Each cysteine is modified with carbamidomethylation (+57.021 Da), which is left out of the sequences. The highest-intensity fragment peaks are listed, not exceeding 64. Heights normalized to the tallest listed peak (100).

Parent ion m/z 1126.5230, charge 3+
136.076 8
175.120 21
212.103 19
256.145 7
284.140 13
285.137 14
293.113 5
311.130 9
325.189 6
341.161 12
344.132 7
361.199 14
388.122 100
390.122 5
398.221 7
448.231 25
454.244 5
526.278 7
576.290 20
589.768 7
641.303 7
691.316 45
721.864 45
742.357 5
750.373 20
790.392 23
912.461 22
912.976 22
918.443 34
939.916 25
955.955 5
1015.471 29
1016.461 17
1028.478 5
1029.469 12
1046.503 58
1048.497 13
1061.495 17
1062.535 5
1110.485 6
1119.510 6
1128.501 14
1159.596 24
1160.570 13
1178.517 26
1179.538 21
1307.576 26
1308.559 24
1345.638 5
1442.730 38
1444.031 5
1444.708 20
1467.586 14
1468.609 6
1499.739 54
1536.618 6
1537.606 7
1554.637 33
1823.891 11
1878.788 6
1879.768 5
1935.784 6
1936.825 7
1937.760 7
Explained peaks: 175.120 = y1 +R | 361.199 = y2 +W | 448.231 = y3 +S | 576.290 = y4 +Q | 691.316 = y5 +D | 790.392 = y6 +V | 918.443 = y7 +Q | 1046.503 = y8 +Q | 1159.596 = y9 +I | 1442.730 = y11 +PW | 721.864 = y11 2+ | 1499.739 = y12 +G | 750.373 = y12 2+ | 1823.891 = y15 +PNL | 912.461 = y15 2+ | 285.137 = b2 +HF | 398.221 = b3 +I | 526.278 = b4 +Q | 641.303 = b5 +D | 742.357 = b6 +T | 1015.471 = b8 +CL | 1178.517 = b9 +Y | 589.768 = b9 2+ | 1307.576 = b10 +E | 1467.586 = b11 +C | 1554.637 = b12 +S | 1878.788 = b15 +PNL | 939.916 = b15 2+ | 1028.478 = y8-H2O | 1029.469 = y8-NH3 | 1536.618 = b12-H2O | 1537.606 = b12-NH3 | 212.103 = int PN | 256.145 = int PW-CO | 284.140 = int PW | 293.113 = int YE | 325.189 = int PNL | 341.161 = int GPW | 454.244 = int LGPW | 136.076 = immonium Y
Proposed peptide: HFIQDTCLYECSPNLGPWIQQVDQSWR
Estimated probability: 99%
Also possible: none close
Modified residues: only the fixed ones
Precursor mass error: +2.3 ppm
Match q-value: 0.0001
Protein match: Folate receptor alpha (FOLR1, P15328)
Location: 99-125
Protein's organism: Homo sapiens
Observed mass: 3376.547 Da

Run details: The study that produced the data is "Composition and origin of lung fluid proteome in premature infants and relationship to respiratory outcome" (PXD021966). The material is from Homo sapiens. The sample: material: tracheal aspirate; clinical group: intubated premature infant with lung injury. Proteins were cut into peptides with trypsin. For these measurements the instrument was Q Exactive and fragmentation was done by HCD.